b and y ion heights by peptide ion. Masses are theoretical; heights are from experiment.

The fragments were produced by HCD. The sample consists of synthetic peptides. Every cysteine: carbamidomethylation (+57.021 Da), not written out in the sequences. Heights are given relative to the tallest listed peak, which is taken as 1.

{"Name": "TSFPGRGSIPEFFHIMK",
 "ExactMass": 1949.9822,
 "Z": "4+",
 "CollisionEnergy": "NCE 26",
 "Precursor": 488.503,
 "mz": [539.285, 524.768, 588.308, 808.424, 189.087, 822.433, 1048.528, 675.365, 147.113, 528.296, 951.476, 411.720, 391.237, 278.153, 617.319, 759.898, 602.299, 338.186, 903.468, 264.652, 506.934, 350.181, 790.384, 452.238, 565.285],
 "intensity": [1.000, 0.813, 0.509, 0.460, 0.303, 0.229, 0.190, 0.160, 0.111, 0.108, 0.102, 0.094, 0.064, 0.062, 0.056, 0.051, 0.050, 0.033, 0.027, 0.025, 0.025, 0.014, 0.013, 0.012, 0.009],
 "annotation": ["y14+++", "y8++", "y15+++", "y14++", "b2", "y6", "y8", "y5", "y1", "y4", "y7", "y6++", "y3", "y2", "y16+++", "y13++", "b16+++", "y5++", "b9", "y4++", "y13+++", "y8+++", "b8", "b9++", "b11++"]}

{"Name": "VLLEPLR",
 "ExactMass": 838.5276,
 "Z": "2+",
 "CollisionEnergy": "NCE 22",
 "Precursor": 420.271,
 "mz": [627.382, 213.160, 514.298, 385.256, 740.466, 370.737, 314.195, 326.244, 455.286, 175.119, 288.203],
 "intensity": [1.000, 0.364, 0.221, 0.213, 0.100, 0.052, 0.047, 0.043, 0.021, 0.013, 0.001],
 "annotation": ["y5", "b2", "y4", "y3", "y6", "y6++", "y5++", "b3", "b4", "y1", "y2"]}

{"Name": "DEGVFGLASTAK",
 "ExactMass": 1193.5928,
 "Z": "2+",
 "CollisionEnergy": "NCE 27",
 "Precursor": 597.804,
 "mz": [794.441, 302.098, 647.372, 950.531, 245.077, 401.167, 477.267, 406.230, 893.509, 590.351, 397.724, 548.235, 319.198, 147.113, 218.150],
 "intensity": [1.000, 0.511, 0.331, 0.315, 0.235, 0.173, 0.080, 0.057, 0.054, 0.045, 0.033, 0.023, 0.014, 0.011, 0.006],
 "annotation": ["y8", "b3", "y7", "y10", "b2", "b4", "y5", "y4", "y9", "y6", "y8++", "b5", "y3", "y1", "y2"]}

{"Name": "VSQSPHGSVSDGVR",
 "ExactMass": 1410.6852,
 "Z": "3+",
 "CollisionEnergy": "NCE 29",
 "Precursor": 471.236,
 "mz": [656.816, 457.228, 505.754, 776.390, 331.209, 549.270, 1010.501, 613.300, 187.108, 533.268, 913.449, 719.368, 175.119, 632.336, 1097.533, 446.236, 780.363, 1138.512],
 "intensity": [1.000, 0.426, 0.392, 0.288, 0.242, 0.186, 0.150, 0.120, 0.114, 0.098, 0.083, 0.066, 0.060, 0.051, 0.050, 0.028, 0.013, 0.005],
 "annotation": ["y13++", "y9++", "y10++", "y8", "y3", "y11++", "y10", "y12++", "b2", "y5", "y9", "y7", "y1", "y6", "y11", "y4", "b8", "b12"]}

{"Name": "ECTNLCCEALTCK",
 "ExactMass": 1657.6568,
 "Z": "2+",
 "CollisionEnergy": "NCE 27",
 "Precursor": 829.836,
 "mz": [1041.416, 408.191, 1154.500, 881.386, 1369.591, 721.355, 307.143, 521.275, 290.081],
 "intensity": [1.000, 0.557, 0.440, 0.424, 0.312, 0.230, 0.222, 0.199, 0.159],
 "annotation": ["y8", "y3", "y9", "y7", "y11", "y6", "y2", "y4", "b2"]}

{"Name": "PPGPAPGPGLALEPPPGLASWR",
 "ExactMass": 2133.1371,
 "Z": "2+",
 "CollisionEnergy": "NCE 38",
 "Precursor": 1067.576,
 "mz": [980.531, 420.224, 252.134, 1714.927, 1293.695, 1154.620, 883.478, 175.119, 1222.658, 1109.574, 349.187, 786.426, 1560.853, 857.967, 1617.875, 912.494, 519.267, 841.457, 195.113, 574.298, 448.230, 1019.049, 1025.578, 632.352, 361.198, 728.373, 689.373],
 "intensity": [1.000, 0.224, 0.185, 0.151, 0.114, 0.114, 0.108, 0.088, 0.087, 0.085, 0.080, 0.063, 0.055, 0.053, 0.050, 0.046, 0.042, 0.038, 0.037, 0.037, 0.035, 0.032, 0.028, 0.026, 0.025, 0.020, 0.018],
 "annotation": ["y9", "b5", "b3", "y17", "y12", "b13", "y8", "y1", "y11", "y10", "b4", "y7", "y15", "y17++", "y16", "b11", "y4", "b10", "b2", "b7", "y3", "y21++", "b12", "y5", "y2", "b9", "y6"]}

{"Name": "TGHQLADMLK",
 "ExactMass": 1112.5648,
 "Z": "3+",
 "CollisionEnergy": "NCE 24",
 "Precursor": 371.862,
 "mz": [506.766, 506.264, 577.301, 147.113, 391.237, 537.278, 260.197, 424.194, 269.143, 818.444, 296.135, 723.342, 362.175, 478.255, 690.385, 289.154, 304.661, 854.383, 212.601, 608.315, 253.636, 159.076],
 "intensity": [1.000, 0.976, 0.519, 0.289, 0.282, 0.243, 0.219, 0.179, 0.118, 0.104, 0.089, 0.088, 0.087, 0.076, 0.060, 0.058, 0.057, 0.054, 0.049, 0.042, 0.037, 0.032],
 "annotation": ["y9++", "y4", "y5", "y1", "y3", "b5", "y2", "b4", "b5++", "y7", "b3", "b7", "b7++", "y8++", "y6", "y5++", "b6++", "b8", "b4++", "b6", "y4++", "b2"]}

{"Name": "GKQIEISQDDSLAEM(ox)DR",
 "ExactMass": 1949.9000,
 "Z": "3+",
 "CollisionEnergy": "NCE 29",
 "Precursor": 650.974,
 "mz": [637.261, 566.224, 669.393, 750.345, 837.377, 556.309, 437.181, 1067.431, 427.266, 1201.570, 952.404, 175.119, 186.124, 319.134, 375.676, 314.182, 290.146, 1114.537, 756.425, 601.288, 999.511, 641.764, 1282.522, 500.259, 1314.654, 884.484, 1195.490, 657.830, 819.370, 698.306, 283.616],
 "intensity": [1.000, 0.458, 0.259, 0.206, 0.199, 0.153, 0.150, 0.143, 0.130, 0.121, 0.098, 0.085, 0.085, 0.064, 0.064, 0.061, 0.053, 0.050, 0.047, 0.037, 0.030, 0.028, 0.022, 0.019, 0.015, 0.015, 0.014, 0.012, 0.011, 0.011, 0.010],
 "annotation": ["y5", "y4", "b6", "y6", "y7", "b5", "y3", "y9", "b4", "b11", "y8", "y1", "b2", "y5++", "y6++", "b3", "y2", "b10", "b7", "b11++", "b9", "y11++", "y11", "b9++", "b12", "b8", "y10", "b12++", "y14++", "y12++", "y4++"]}